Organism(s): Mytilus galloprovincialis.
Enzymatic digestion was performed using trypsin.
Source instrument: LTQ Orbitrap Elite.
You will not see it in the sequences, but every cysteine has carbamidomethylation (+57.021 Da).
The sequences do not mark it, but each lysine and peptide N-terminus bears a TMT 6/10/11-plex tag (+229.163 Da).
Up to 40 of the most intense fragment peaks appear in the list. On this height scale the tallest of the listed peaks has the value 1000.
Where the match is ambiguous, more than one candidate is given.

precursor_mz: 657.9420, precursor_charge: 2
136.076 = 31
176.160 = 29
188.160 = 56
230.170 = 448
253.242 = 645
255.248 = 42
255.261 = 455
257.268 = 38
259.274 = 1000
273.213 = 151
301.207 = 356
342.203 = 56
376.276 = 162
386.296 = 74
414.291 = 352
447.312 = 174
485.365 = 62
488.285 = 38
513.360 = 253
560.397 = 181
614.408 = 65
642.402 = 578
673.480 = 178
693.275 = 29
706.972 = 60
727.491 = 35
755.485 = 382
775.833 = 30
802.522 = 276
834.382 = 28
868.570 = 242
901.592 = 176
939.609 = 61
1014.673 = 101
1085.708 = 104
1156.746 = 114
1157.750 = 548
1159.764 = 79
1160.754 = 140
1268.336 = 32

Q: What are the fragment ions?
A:
376.276	y1
447.312	y2
560.397	y3
673.480	y4
802.522	y5
901.592	y6
1014.673	y7
301.207	b1
414.291	b2
513.360	b3
642.402	b4
755.485	b5
868.570	b6
939.609	b7
273.213	a1
386.296	a2
485.365	a3
614.408	a4
727.491	a5
342.203	internal LVE
230.170	cleaved tag

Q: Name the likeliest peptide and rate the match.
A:
1. ALVEILAK, secure

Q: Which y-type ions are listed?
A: y1, y2, y3, y4, y5, y6 and y7.

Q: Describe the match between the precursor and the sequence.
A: From the calculated m/z, 657.9417, an error of +0.5 ppm follows.